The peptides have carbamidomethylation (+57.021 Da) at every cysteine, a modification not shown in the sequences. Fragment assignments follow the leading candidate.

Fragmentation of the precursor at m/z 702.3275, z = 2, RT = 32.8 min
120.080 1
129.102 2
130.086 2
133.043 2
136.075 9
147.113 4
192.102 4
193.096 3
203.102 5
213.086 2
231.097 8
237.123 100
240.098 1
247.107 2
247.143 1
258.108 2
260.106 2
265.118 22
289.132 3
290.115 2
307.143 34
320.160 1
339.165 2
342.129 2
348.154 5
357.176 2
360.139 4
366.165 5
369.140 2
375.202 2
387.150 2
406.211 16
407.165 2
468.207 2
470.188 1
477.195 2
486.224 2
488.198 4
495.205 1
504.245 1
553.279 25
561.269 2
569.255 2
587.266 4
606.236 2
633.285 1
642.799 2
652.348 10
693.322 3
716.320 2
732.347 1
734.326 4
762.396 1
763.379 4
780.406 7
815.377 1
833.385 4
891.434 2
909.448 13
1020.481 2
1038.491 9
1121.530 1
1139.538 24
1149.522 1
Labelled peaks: imm F = 120.080; y(1)-H2O = 129.102; y(1)-NH3 = 130.086; imm C(cam) = 133.043; imm Y = 136.075; y(1) = 147.113; int TE-CO = 203.102; int TE-H2O = 213.086; int TE = 231.097; a(2) = 237.123; int EQ-H2O = 240.098; b(2)-H2O = 247.107; int VF = 247.143; int EQ = 258.108; int VC = 260.106; b(2) = 265.118; y(2)-H2O = 289.132; y(2)-NH3 = 290.115; y(2) = 307.143; int EQV-H2O = 339.165; int TEE-H2O = 342.129; b(3)-H2O = 348.154; int EQV = 357.176; int TEE = 360.139; b(3) = 366.165; int EEQ-H2O = 369.140; int QVF = 375.202; int EEQ = 387.150; y(3) = 406.211; b(4)-H2O = 477.195; int TEEQ = 488.198; b(4) = 495.205; int EQVF = 504.245; y(4) = 553.279; y(9)-H2O(2+) = 561.269; b(5)-H2O = 606.236; y(10)-H2O(2+) = 642.799; y(5) = 652.348; parent-H2O(2+) = 693.322; y(6)-NH3 = 763.379; y(6) = 780.406; y(7)-H2O = 891.434; y(7) = 909.448; y(8)-H2O = 1020.481; y(8) = 1038.491; y(9)-H2O = 1121.530; y(9) = 1139.538
Proposed peptides:
1) TYTEEQVFVCK, very strong
Mods: only the fixed ones | Molecular formula: C62H94N14O21S | Explained intensity: 91% | Backbone bonds with an ion: 9 of 10

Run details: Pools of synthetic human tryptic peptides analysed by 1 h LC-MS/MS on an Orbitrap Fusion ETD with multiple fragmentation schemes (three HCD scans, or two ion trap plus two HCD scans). Conditions of this sample: run type: standard. Ions fragmented via HCD. Sample: chemically synthesised peptides.